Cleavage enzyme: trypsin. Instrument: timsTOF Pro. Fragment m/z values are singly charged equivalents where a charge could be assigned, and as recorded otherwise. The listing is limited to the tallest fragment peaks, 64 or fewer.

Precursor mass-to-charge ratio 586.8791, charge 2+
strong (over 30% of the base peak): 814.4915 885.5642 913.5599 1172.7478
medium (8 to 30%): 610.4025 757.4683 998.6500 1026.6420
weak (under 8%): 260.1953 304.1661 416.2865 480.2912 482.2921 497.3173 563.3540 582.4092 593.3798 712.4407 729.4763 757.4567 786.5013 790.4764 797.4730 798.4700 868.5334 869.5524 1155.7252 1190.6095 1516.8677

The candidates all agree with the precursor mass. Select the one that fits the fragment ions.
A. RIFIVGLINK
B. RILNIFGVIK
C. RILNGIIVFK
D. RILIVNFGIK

Answer: B
Looking at matched b and y ions, we get 1 for A, 10 for B, 3 for C and 4 for D.

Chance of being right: 99%
Annotated peaks: [(1172.7478, "parent"), (814.4915, "b7"), (913.5599, "b8"), (885.5642, "a8"), (610.4025, "b5"), (998.6500, "a9"), (1026.6420, "b9"), (757.4683, "b6"), (582.4092, "a5"), (497.3173, "b4"), (729.4763, "a6"), (260.1953, "y2"), (786.5013, "a7"), (416.2865, "y4"), (593.3798, "b5-NH3"), (480.2912, "b4-NH3"), (790.4764, "y7"), (304.1661, "internal FGV"), (563.3540, "y5")]